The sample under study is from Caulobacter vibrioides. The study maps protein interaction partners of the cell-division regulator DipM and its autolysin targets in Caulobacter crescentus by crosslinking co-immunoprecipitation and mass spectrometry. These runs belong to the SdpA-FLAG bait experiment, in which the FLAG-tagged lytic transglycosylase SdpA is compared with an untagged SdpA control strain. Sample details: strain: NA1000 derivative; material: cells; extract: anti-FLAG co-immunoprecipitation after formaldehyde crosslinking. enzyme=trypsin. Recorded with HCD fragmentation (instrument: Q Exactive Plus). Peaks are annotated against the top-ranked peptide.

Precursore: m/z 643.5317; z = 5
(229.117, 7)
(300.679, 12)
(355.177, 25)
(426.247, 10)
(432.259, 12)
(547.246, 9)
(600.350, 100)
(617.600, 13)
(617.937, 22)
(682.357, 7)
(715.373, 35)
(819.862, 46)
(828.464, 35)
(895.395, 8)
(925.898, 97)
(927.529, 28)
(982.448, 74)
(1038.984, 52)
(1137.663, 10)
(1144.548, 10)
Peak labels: DL internal 229.117, y5 2+ 300.679, PAW internal 355.177, y3 432.259, y5 600.350, b15 3+ 617.600, b15 3+ M+1 617.937, y6 715.373, b13 2+ 819.862, y7 828.464, b15 2+ 925.898, y8 927.529, b16 2+ 982.448, b17 2+ 1038.984, y10 1137.663
Proposed peptide: SKEEAHDYRYFPDPDLLPLVLDPAWVK (90%)
PTMs: none | Monoisotopic mass: 3212.6183 Da | Mass error: +1.2 ppm | Intensity explained: 93% | Bonds covered: 9 of 26 | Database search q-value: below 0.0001 | Organism: Caulobacter vibrioides | Residues the ladder does not order: S1-D13, P14-D15, P18-L19, P23-A24, W25-K27